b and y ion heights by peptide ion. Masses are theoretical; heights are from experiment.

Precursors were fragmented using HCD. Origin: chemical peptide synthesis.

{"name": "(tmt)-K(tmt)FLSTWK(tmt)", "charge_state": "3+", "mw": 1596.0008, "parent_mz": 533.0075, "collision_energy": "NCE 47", "data": [[294.218, 70, "b1++"], [367.752, 61, "b2++"], [376.276, 100, "y1"], [424.294, 39, "b3++"], [467.810, 28, "b4++"], [518.334, 7, "b5++"], [562.355, 50, "y2"], [587.428, 33, "b1"], [663.403, 23, "y3"], [734.497, 15, "b2"], [750.435, 27, "y4"], [847.581, 8, "b3"], [863.519, 11, "y5"], [934.613, 6, "b4"], [1010.587, 12, "y6"], [1035.660, 5, "b5"]]}

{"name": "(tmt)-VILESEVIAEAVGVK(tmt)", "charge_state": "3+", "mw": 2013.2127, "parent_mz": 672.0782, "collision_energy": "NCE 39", "data": [[329.239, 4, "b1"], [376.276, 67, "y1"], [442.323, 7, "b2"], [475.344, 32, "y2"], [532.366, 100, "y3"], [555.407, 11, "b3"], [631.434, 35, "y4"], [684.449, 24, "b4"], [702.471, 17, "y5"], [771.481, 11, "b5"], [831.514, 8, "y6"], [900.524, 80, "b6"], [902.551, 13, "y7"], [999.592, 76, "b7"], [1112.676, 9, "b8"]]}

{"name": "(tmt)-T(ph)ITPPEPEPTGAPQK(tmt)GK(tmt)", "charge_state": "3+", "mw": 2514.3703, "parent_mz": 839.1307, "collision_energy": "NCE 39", "data": [[376.276, 45, "y1"], [395.781, 6, "y3++"], [411.184, 45, "b1"], [433.297, 37, "y2"], [459.810, 3, "y4++"], [508.337, 99, "y5++"], [524.268, 10, "b2"], [543.855, 14, "y6++"], [572.366, 26, "y7++"], [622.890, 10, "y8++"], [625.316, 10, "b3"], [671.416, 100, "y9++"], [735.938, 6, "y10++"], [784.464, 43, "y11++"], [790.555, 19, "y3"], [848.985, 5, "y12++"], [897.512, 11, "y13++"], [918.614, 6, "y4"], [946.038, 39, "y14++"], [948.464, 12, "b6"], [1015.666, 79, "y5"], [1086.703, 8, "y6"], [1143.725, 14, "y7"], [1244.773, 8, "y8"], [1341.825, 33, "y9"], [1567.921, 15, "y11"], [1794.016, 5, "y13"]]}

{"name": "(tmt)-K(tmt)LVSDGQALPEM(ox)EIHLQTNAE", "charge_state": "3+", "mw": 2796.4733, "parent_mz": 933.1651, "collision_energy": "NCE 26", "data": [[219.098, 1, "y2"], [333.140, 2, "y3"], [350.760, 1, "b2++"], [400.294, 2, "b3++"], [434.188, 3, "y4"], [501.323, 24, "b5++"], [529.834, 2, "b6++"], [562.247, 4, "y5"], [593.863, 13, "b7++"], [629.382, 45, "b8++"], [675.331, 2, "y6"], [685.924, 100, "b9++"], [714.327, 12, "y12++"], [770.869, 3, "y13++"], [798.972, 5, "b11++"], [812.390, 8, "y7"], [925.474, 3, "y8"], [937.011, 5, "b13++"], [993.553, 5, "b14++"], [1001.640, 2, "b5"], [1062.082, 6, "b15++"], [1118.624, 4, "b16++"], [1182.654, 2, "b17++"], [1186.720, 1, "b7"], [1257.757, 3, "b8"], [1370.841, 7, "b9"], [1427.647, 18, "y12"]]}

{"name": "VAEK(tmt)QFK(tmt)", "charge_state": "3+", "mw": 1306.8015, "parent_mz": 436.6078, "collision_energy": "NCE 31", "data": [[171.113, 34, "b2"], [262.176, 3, "y2++"], [300.155, 4, "b3"], [329.210, 5, "b4++"], [376.276, 100, "y1"], [504.834, 47, "y4++"], [523.344, 55, "y2"], [569.355, 63, "y5++"], [604.874, 47, "y6++"], [651.403, 27, "y3"], [657.413, 7, "b4"]]}

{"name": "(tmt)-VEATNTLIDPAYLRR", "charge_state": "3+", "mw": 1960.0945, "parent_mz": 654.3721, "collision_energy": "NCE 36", "data": [[175.119, 21, "y1"], [329.239, 4, "b1"], [331.220, 2, "y2"], [339.706, 1, "y5++"], [388.232, 100, "y6++"], [444.304, 1, "y3"], [458.281, 8, "b2"], [529.318, 8, "b3"], [607.367, 4, "y4"], [609.354, 1, "y10++"], [630.366, 8, "b4"], [678.405, 3, "y5"], [744.409, 11, "b5"], [752.418, 2, "y13++"], [775.457, 18, "y6"], [845.457, 16, "b6"], [890.484, 4, "y7"], [893.999, 3, "b14++"], [958.541, 8, "b7"], [1003.568, 3, "y8"], [1071.625, 3, "b8"], [1186.652, 19, "b9"]]}

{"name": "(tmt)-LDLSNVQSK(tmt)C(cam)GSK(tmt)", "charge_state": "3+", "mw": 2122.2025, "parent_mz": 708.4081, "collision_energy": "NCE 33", "data": [[343.254, 34, "b1"], [376.276, 45, "y1"], [458.281, 100, "b2"], [463.308, 12, "y2"], [519.312, 14, "y5++"], [520.329, 32, "y3"], [562.829, 28, "y6++"], [571.365, 29, "b3"], [626.858, 26, "y7++"], [658.397, 16, "b4"], [676.392, 22, "y8++"], [680.360, 44, "y4"], [722.432, 21, "b9++"], [733.414, 13, "y9++"], [772.440, 30, "b5"], [776.930, 28, "y10++"], [802.448, 6, "b10++"], [833.472, 57, "y11++"], [871.509, 18, "b6"], [874.474, 7, "b12++"], [890.985, 25, "y12++"], [999.567, 17, "b7"], [1124.650, 11, "y6"], [1252.708, 8, "y7"]]}

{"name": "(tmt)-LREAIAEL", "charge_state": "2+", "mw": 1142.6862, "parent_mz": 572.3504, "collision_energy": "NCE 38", "data": [[132.102, 20, "y1"], [261.145, 3, "y2"], [332.182, 3, "y3"], [343.254, 5, "b1"], [350.221, 25, "b4++"], [406.763, 28, "b5++"], [442.282, 53, "b6++"], [499.355, 3, "b2"], [506.803, 98, "b7++"], [516.303, 100, "y5"], [628.398, 3, "b3"], [699.435, 9, "b4"], [801.446, 6, "y7"], [812.519, 17, "b5"], [883.556, 17, "b6"], [1012.599, 11, "b7"]]}

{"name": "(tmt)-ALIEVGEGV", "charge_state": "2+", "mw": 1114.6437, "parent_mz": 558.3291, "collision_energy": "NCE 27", "data": [[118.086, 15, "y1"], [175.108, 72, "y2"], [361.172, 14, "y4"], [414.291, 7, "b2"], [460.240, 11, "y5"], [527.375, 20, "b3"], [656.418, 100, "b4"], [755.486, 82, "b5"], [812.508, 53, "b6"], [941.551, 69, "b7"], [998.572, 23, "b8"]]}

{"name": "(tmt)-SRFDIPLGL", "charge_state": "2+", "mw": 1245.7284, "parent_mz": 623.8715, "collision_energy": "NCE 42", "data": [[132.102, 5, "y1"], [189.123, 5, "y2"], [302.207, 2, "y3"], [317.202, 1, "b1"], [368.203, 100, "b4++"], [399.260, 5, "y4"], [424.745, 7, "b5++"], [473.271, 18, "b6++"], [529.813, 3, "b7++"], [558.324, 1, "b8++"], [620.372, 1, "b3"], [735.399, 24, "b4"], [848.483, 5, "b5"]]}

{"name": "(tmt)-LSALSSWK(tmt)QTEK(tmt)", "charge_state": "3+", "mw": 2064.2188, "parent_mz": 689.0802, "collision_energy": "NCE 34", "data": [[343.254, 67, "b1"], [376.276, 67, "y1"], [606.366, 33, "y3"], [614.407, 33, "b4"], [666.408, 67, "b8++"], [726.417, 33, "y8++"], [730.437, 33, "b9++"], [734.425, 33, "y4"], [861.993, 100, "y11++"]]}

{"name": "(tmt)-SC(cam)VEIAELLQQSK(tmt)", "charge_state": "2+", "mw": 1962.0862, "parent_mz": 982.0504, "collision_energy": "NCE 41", "data": [[317.202, 22, "b1"], [376.276, 28, "y1"], [463.308, 37, "y2"], [477.233, 43, "b2"], [576.301, 30, "b3"], [591.366, 25, "y3"], [705.344, 100, "b4"], [719.425, 24, "y4"], [818.428, 44, "b5"], [832.509, 17, "y5"], [889.465, 36, "b6"], [945.593, 12, "y6"], [1018.508, 64, "b7"], [1074.636, 7, "y7"], [1131.592, 25, "b8"], [1145.673, 12, "y8"], [1244.676, 11, "b9"], [1258.757, 4, "y9"], [1372.734, 4, "b10"], [1387.799, 3, "y10"]]}

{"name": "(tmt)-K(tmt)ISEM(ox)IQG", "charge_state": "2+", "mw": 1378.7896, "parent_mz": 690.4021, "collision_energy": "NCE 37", "data": [[204.098, 23, "y2"], [317.182, 4, "y3"], [458.797, 100, "b4++"], [532.315, 91, "b5++"], [587.428, 17, "b1"], [588.857, 23, "b6++"], [652.886, 14, "b7++"], [700.512, 7, "b2"], [787.544, 6, "b3"], [916.587, 18, "b4"], [1063.622, 6, "b5"], [1176.706, 2, "b6"]]}